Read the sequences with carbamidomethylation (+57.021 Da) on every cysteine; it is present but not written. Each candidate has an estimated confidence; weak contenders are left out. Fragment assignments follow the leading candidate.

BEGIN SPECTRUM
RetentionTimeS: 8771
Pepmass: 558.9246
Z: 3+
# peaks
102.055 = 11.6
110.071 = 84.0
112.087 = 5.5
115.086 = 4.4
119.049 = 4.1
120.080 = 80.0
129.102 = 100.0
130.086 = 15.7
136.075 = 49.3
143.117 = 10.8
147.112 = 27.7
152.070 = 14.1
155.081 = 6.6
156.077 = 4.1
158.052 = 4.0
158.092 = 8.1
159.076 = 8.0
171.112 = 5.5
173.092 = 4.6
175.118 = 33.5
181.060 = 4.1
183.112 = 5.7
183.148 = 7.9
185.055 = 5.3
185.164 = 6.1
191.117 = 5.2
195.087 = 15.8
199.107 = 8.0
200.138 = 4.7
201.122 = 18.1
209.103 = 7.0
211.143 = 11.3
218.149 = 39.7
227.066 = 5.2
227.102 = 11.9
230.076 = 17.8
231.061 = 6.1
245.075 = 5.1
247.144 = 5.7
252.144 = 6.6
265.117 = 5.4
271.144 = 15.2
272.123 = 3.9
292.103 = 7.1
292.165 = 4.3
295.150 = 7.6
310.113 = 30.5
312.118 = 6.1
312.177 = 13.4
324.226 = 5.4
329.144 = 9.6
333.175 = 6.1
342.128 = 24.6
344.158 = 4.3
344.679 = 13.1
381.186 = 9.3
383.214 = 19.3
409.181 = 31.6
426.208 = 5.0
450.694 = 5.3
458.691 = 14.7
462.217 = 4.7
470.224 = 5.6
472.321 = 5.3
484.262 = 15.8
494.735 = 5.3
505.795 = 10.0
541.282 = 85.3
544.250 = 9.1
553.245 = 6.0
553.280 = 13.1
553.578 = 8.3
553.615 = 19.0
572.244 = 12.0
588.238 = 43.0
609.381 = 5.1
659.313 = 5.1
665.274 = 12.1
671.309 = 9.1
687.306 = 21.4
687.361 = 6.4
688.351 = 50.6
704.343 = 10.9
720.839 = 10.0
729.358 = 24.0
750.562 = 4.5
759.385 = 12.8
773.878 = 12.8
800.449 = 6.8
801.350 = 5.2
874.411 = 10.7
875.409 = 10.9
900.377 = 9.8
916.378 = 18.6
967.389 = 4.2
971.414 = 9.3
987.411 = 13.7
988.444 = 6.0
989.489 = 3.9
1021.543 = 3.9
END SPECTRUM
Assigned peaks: no assignments
First choice: not identified
Observed mass: 1673.752 Da

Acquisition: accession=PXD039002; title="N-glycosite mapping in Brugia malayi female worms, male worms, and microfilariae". The sample originates from Brugia malayi. Experimental condition: material: whole worms; time: adult male; treatment: PNGase F deglycosylation in 18O water; extract: total tryptic peptides (no enrichment). Peptides were generated by digestion with trypsin. Instrument for these spectra: Q Exactive.